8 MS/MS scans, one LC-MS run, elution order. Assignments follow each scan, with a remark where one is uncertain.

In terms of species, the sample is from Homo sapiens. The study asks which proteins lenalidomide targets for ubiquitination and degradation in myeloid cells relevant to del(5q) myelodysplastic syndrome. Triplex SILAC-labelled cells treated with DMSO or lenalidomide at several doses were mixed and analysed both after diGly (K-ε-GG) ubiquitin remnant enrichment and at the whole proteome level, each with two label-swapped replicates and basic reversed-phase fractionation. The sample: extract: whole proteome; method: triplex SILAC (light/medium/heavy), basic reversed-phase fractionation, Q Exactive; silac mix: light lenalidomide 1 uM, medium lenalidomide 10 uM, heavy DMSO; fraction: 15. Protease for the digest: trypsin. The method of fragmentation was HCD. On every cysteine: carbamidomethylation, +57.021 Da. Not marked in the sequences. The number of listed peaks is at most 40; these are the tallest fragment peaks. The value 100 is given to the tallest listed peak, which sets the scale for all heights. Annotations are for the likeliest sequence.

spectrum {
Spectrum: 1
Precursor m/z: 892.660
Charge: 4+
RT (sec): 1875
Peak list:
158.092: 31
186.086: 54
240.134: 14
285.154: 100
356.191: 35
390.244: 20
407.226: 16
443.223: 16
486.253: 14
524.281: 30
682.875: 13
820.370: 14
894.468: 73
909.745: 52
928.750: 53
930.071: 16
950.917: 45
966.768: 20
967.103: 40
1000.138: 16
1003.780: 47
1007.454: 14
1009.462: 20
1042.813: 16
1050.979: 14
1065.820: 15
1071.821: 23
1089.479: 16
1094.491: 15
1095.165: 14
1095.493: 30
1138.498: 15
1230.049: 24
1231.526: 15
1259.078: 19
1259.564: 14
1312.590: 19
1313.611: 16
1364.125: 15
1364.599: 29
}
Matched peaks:
ion	m/z
a2	158.09
b2	186.09
b3	285.15
b4	356.19
y3	390.24
b5	443.22
b6-H2O	524.28
y24+++	820.37
y28+++	909.75
y29+++	928.75
y18++	950.92
y30+++	966.77
y30+++ iso1	967.10
y19++	1007.45
y31+++	1009.46
y20++	1050.98
y21++	1094.49
y34+++	1095.17
y34+++ iso1	1095.49
y24++	1230.05
y28++	1364.13
Peptide: NAVASVQNGPGGGPSSSSIGSASKSDESSTEETDKSR 0.90
PTMs: none; Chemical formula: C140H231N45O64; Cleavages seen: 14 of 36

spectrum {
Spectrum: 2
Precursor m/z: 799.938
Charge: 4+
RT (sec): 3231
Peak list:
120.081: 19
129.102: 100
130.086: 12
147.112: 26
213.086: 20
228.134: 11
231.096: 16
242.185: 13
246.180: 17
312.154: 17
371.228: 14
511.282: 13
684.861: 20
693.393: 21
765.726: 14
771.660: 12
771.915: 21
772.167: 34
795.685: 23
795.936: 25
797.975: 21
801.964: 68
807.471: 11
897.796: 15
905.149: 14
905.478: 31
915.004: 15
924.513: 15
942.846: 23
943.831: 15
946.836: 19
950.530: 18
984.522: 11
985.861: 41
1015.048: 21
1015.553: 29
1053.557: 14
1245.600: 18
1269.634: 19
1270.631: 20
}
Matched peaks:
ion	m/z
immonium F	120.08
y1-H2O	129.10
y1-NH3	130.09
y1	147.11
b2	242.19
y2	246.18
b3	371.23
b11++	684.86
y12++	693.39
p-NH3++++	795.69
p-NH3++++ iso1	795.94
y14-H2O++	797.98
y7	807.47
b23+++	897.80
y23+++	905.15
y23+++ iso1	905.48
y16++	915.00
y24+++	942.85
b24+++	946.84
y17++	950.53
b25+++	984.52
y25+++	985.86
y18++	1015.05
y18++ iso1	1015.55
Peptide: IKELHQQYKEASEVKPPRDITAEFLVK 0.90
PTMs: none; Chemical formula: C145H234N38O43; Cleavages seen: 12 of 26

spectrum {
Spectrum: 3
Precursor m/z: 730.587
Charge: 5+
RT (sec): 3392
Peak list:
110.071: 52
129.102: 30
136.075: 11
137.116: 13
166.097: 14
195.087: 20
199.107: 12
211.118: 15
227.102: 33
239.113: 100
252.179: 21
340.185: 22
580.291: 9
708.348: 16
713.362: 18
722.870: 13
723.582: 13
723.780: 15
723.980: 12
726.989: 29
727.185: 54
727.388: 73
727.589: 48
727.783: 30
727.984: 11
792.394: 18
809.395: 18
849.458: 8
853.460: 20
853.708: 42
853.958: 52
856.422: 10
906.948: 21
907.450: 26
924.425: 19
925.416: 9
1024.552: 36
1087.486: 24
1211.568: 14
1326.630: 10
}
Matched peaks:
ion	m/z
immonium H	110.07
y1-H2O	129.10
immonium Y	136.08
internal-TP	199.11
a2	211.12
internal-PE	227.10
b2	239.11
internal-PEL	340.19
y6	580.29
y8	708.35
y14++	713.36
p-H2O^5	726.99
p-NH3^5	727.19
p-NH3^5 iso1	727.39
p-NH3^5 iso2	727.59
p-NH3^5 iso3	727.78
y16++	792.39
y9	809.40
b16-H2O++	853.46
b16-NH3++	853.96
y17++	856.42
y18++	906.95
y18++ iso1	907.45
y10	924.43
y30+++	1024.55
y11	1087.49
Peptide: HTPELPLAPRPLKEGSITQGTPLKYDTGASTTGSK 0.90
PTMs: none; Chemical formula: C160H262N44O53; Cleavages seen: 11 of 34

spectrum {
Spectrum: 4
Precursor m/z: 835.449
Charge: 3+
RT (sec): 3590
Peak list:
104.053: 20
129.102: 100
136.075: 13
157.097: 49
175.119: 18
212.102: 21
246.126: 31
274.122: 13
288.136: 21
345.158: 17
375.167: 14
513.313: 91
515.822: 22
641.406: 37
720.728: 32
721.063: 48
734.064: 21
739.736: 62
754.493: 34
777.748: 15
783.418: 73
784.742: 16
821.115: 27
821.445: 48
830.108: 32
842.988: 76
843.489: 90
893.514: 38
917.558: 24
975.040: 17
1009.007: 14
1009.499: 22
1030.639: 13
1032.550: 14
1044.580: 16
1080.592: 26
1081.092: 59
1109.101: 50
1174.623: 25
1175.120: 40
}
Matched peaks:
ion	m/z
immonium M	104.05
a1	129.10
immonium Y	136.08
b1	157.10
y1	175.12
internal-PN	212.10
b2	288.14
b3	345.16
internal-PNY	375.17
y4	513.31
y8++	515.82
y5	641.41
y18+++	720.73
y18+++ iso1	721.06
y19+++	739.74
y6	754.49
y20+++	783.42
y14++	842.99
y14++ iso1	843.49
y15++	893.51
y7	917.56
y16++	975.04
y8	1030.64
y18++	1080.59
y18++ iso1	1081.09
y19++	1109.10
y20++	1174.62
y20++ iso1	1175.12
Peptide: (carb)-IMGPNYTPGKKEDLYLKPIQR 0.99
PTMs: carbamylation on the N-terminus; Chemical formula: C113H182N30O32S; Cleavages seen: 12 of 20

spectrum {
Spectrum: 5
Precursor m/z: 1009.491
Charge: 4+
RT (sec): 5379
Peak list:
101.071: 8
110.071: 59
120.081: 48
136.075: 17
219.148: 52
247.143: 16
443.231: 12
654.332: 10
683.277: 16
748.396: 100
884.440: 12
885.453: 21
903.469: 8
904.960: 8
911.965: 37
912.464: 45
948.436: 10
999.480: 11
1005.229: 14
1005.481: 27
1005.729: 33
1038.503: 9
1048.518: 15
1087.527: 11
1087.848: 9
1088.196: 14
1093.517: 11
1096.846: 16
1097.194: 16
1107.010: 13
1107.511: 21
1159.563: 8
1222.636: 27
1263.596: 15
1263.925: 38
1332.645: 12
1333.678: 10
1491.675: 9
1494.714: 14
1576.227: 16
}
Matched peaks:
ion	m/z
immonium Q	101.07
immonium H	110.07
immonium F	120.08
immonium Y	136.08
a2	219.15
b2	247.14
y7++	443.23
y6	748.40
y7	885.45
y15++	911.97
y15++ iso1	912.46
p-NH3++++	1005.23
p-NH3++++ iso1	1005.48
p-NH3++++ iso2	1005.73
y8	1048.52
y27+++	1087.53
y18-H2O++	1093.52
b19++	1107.01
b19++ iso1	1107.51
y32+++	1263.60
y32+++ iso1	1263.93
Peptide: FVGQDVEGERMEIVELEDHPFFVGVQYHPEFLSR 0.60; something else 0.40

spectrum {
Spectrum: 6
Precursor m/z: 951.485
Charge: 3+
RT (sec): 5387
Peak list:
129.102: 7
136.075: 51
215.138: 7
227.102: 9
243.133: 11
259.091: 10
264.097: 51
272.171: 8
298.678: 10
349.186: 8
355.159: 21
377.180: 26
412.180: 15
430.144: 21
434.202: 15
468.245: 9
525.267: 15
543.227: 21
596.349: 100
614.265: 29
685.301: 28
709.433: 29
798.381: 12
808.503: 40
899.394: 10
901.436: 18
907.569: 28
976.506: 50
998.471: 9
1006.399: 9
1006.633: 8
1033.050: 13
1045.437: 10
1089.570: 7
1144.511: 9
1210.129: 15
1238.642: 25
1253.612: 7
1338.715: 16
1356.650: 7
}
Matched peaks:
ion	m/z
immonium Y	136.08
internal-PE	227.10
b2	264.10
y2	272.17
y6++	298.68
a3	349.19
internal-PEQ	355.16
b3	377.18
internal-GPEQ	412.18
b4	434.20
internal-PEQL	468.25
y6	596.35
y7	709.43
y8	808.50
b8	901.44
y9	907.57
y18++	976.51
y10	1006.63
y19++	1033.05
y22++	1210.13
y23++	1238.64
y13	1338.72
Peptide: (carb)-GYLGPEQLPDCLKGCDVVVIPAGVPR 0.90
PTMs: carbamylation on the N-terminus; Chemical formula: C125H202N34O38S2; Cleavages seen: 12 of 25

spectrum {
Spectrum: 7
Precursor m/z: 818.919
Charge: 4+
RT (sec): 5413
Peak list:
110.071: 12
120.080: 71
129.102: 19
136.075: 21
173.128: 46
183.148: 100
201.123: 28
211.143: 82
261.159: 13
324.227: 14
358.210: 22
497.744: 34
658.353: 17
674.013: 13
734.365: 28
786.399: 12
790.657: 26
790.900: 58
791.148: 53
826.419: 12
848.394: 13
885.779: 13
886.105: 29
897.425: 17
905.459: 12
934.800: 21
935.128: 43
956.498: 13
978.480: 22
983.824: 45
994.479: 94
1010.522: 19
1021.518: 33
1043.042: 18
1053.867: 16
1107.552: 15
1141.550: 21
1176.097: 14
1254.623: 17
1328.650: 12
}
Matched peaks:
ion	m/z
immonium H	110.07
immonium F	120.08
y1-H2O	129.10
immonium Y	136.08
a2	183.15
b2	211.14
internal-IF	261.16
b3	324.23
internal-PIF	358.21
y8++	497.74
y6	734.37
y14++	826.42
y23+++	885.78
y7	897.43
y24+++	934.80
y24+++ iso1	935.13
y16++	956.50
y25+++	983.82
y8	994.48
y26+++	1021.52
y27+++	1053.87
y9	1141.55
y10	1254.62
Peptide: LPIFFFGTHETAFLGPKDIFPYSENKEK 0.90
PTMs: none; Chemical formula: C158H226N34O42; Cleavages seen: 12 of 27

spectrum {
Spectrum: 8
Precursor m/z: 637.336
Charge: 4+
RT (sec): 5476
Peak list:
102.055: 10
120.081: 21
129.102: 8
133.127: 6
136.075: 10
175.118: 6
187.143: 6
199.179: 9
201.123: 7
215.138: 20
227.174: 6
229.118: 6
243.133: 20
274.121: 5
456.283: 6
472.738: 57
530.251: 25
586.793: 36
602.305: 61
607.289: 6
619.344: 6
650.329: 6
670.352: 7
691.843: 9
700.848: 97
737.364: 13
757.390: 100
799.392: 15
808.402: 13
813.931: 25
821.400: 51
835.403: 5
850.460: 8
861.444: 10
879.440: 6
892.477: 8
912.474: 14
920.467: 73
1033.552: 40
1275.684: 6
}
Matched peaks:
ion	m/z
immonium E	102.06
immonium Y	136.08
y1	175.12
internal-IL-CO	199.18
internal-VE-CO	201.12
internal-LE-CO	215.14
internal-IL	227.17
internal-VE	229.12
internal-LE	243.13
b4	456.28
y8++	472.74
y9++	530.25
y10++	586.79
y5	602.31
b5	619.34
y12-H2O++	691.84
y12++	700.85
y13++	757.39
y14++	813.93
b7	821.40
a8	892.48
y16-NH3++	912.47
b8	920.47
b9	1033.55
b11	1275.68
Peptide: KVVEYSDVILEVLDARDPLGCR 0.99
PTMs: only the fixed ones; Chemical formula: C111H184N30O36S; Cleavages seen: 12 of 21